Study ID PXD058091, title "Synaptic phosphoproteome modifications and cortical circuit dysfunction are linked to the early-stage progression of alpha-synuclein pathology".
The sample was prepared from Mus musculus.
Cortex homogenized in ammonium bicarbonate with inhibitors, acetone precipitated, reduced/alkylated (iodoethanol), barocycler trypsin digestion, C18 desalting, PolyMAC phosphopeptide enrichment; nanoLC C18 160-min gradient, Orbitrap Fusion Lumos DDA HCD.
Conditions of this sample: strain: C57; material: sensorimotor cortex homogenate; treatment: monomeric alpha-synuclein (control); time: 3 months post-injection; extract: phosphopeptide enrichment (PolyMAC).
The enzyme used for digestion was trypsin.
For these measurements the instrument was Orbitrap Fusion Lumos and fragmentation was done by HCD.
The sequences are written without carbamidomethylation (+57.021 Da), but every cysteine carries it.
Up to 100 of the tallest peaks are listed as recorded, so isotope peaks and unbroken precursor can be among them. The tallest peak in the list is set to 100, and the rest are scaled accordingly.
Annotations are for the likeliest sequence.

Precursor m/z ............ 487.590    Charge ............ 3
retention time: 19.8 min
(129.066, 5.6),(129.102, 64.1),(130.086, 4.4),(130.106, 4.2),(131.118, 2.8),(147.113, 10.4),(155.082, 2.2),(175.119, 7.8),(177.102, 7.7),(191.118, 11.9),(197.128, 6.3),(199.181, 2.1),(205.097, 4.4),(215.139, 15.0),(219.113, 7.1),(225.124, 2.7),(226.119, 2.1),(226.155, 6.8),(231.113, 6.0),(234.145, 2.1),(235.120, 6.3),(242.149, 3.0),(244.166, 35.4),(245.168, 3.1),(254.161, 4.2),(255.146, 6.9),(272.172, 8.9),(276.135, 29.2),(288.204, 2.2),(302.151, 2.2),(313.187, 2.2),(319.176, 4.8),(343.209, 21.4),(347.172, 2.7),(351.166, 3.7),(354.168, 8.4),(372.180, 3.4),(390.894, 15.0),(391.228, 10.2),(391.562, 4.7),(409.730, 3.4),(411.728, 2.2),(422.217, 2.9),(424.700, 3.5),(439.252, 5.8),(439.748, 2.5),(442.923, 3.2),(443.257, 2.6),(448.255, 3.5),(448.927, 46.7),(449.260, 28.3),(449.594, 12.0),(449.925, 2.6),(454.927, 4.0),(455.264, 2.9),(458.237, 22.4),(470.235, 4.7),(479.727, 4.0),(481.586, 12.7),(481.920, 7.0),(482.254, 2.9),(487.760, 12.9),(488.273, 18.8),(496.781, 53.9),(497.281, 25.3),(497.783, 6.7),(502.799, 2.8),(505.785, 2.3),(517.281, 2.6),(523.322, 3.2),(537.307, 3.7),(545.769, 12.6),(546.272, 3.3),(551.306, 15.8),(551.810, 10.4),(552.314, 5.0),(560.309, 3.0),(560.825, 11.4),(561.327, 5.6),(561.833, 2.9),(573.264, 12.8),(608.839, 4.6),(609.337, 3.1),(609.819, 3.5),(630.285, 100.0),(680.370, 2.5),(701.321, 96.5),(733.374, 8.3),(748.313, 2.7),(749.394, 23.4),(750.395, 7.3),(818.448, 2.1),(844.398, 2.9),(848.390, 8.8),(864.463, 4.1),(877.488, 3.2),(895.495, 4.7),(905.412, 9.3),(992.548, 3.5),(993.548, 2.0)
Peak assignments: 630.285 y6, 701.321 y7, 276.135 AGF internal, 458.237 y4, 343.209 y3, 573.264 y5, 481.586 prec-H2O 3+, 905.412 y9, 272.172 y2, 848.390 y8, 175.119 y1, 481.920 prec-H2O 3+ 13C, 255.146 y2-NH3, 254.161 y2-H2O, 479.727 y10-H2O 2+, 351.166 y7 2+, 424.700 y8 2+, 482.254 prec-H2O 3+ 13C2, 347.172 AGFA internal
ID: SGLVKAGFAGDDAPR
Certainty: confident
Lower-ranked matches: none in contention
Calculated monoisotopic mass: 1459.7419 Da
Backbone bonds with an ion: 9 of 14
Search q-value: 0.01
Neutral mass: 1459.748 Da
Order not shown by the fragments: S1-A6